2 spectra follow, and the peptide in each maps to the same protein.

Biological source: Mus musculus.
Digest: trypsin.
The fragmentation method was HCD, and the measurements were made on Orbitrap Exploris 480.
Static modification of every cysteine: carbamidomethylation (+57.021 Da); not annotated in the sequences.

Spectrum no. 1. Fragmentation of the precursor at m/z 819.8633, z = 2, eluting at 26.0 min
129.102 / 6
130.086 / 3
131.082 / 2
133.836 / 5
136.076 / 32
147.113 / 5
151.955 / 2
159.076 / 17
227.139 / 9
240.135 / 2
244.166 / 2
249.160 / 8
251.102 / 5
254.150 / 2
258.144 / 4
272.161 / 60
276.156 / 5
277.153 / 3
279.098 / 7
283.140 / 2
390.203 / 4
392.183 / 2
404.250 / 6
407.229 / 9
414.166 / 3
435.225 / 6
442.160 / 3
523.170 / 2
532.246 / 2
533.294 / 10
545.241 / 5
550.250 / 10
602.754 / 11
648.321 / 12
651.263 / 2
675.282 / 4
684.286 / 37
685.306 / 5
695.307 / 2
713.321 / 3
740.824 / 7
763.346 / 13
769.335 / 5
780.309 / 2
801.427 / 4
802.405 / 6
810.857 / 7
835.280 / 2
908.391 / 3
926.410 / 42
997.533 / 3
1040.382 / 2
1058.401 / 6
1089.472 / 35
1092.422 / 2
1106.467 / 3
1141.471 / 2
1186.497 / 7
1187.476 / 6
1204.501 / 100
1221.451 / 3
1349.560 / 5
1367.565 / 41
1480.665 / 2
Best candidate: TGLYN(+0.98)YYDDEKEK
Chance of being right: 99%
Competing matches: none close
Peaks accounted for:
  129.102 y1-H2O
  130.086 y1-NH3
  131.082 a2
  136.076 immonium Y
  147.113 y1
  159.076 b2
  244.166 a3
  249.160 int. LY-CO
  251.102 int. YN(+0.98)-CO
  254.150 b3-H2O
  258.144 y2-H2O
  272.161 b3
  276.156 y2
  277.153 int. LY
  279.098 int. YN(+0.98)
  392.183 int. LYN(+0.98)
  404.250 y3
  407.229 a4
  435.225 b4
  442.160 int. YN(+0.98)Y
  523.170 int. YDDE
  533.294 y4
  545.241 y8 2+
  550.250 b5
  602.754 y9 2+
  648.321 y5
  675.282 y10-H2O 2+
  684.286 y10 2+
  695.307 b6-H2O
  713.321 b6
  740.824 y11 2+
  763.346 y6
  769.335 y12 2+
  810.857 p-H2O 2+
  926.410 y7
  1089.472 y8
  1186.497 y9-H2O
  1187.476 y9-NH3
  1204.501 y9
  1349.560 y10-H2O
  1367.565 y10

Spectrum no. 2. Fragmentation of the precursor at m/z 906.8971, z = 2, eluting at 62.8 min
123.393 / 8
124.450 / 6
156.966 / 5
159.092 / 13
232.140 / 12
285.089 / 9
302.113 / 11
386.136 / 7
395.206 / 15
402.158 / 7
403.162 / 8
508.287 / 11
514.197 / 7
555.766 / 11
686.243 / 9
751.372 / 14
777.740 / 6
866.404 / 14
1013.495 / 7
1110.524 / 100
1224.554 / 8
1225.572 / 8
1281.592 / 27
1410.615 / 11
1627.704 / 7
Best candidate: WDTEGNPFDQDIYGR
Chance of being right: 99%
Competing matches: none close
Peaks accounted for:
  159.092 immonium W
  232.140 y2
  302.113 b2
  395.206 y3
  403.162 b3
  508.287 y4
  514.197 b4-H2O
  555.766 y9 2+
  686.243 b6-NH3
  751.372 y6
  866.404 y7
  1110.524 y9
  1224.554 y10
  1281.592 y11
  1410.615 y12

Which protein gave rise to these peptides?
Serpin H1 (Serpinh1, P19324).

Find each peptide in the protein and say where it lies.
TGLYNYYDDEKEK (239-251), WDTEGNPFDQDIYGR (358-372).

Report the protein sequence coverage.
The protein has 417 residues and they cover 28 of them (7%).